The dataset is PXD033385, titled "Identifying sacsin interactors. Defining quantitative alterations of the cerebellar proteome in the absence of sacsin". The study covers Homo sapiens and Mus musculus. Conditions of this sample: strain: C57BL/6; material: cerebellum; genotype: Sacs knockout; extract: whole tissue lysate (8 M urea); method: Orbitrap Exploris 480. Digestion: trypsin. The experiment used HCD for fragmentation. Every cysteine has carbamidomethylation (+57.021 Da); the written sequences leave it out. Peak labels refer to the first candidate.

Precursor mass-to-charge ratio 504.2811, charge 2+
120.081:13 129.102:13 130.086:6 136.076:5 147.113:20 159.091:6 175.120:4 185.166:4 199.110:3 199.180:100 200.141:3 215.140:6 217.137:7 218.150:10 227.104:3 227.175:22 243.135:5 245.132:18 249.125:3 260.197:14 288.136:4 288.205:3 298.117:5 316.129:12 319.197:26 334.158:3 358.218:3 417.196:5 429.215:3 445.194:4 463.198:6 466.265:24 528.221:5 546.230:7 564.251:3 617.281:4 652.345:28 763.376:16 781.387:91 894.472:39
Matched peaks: y1 at 147.113, y2 at 218.150, y3 at 319.197, y4 at 466.265, y5 at 652.345, y6 at 781.387, y7 at 894.472, b2 at 227.175, y1-H2O at 129.102, y1-NH3 at 130.086, y6-H2O at 763.376, a2 at 199.180, int(IE-CO) at 215.140, int(IE) at 243.135, int(FT) at 249.125, int(EW-CO) at 288.136, int(EW-H2O) at 298.117, int(EW) at 316.129, int(IEW) at 429.215, int(EWF) at 463.198, immonium F at 120.081, immonium W at 159.091
Shortlist: {"IIEWFTAK": 0.99}
Modified residues: none; Error: -1.1 ppm; Backbone bonds with an ion: 7 of 7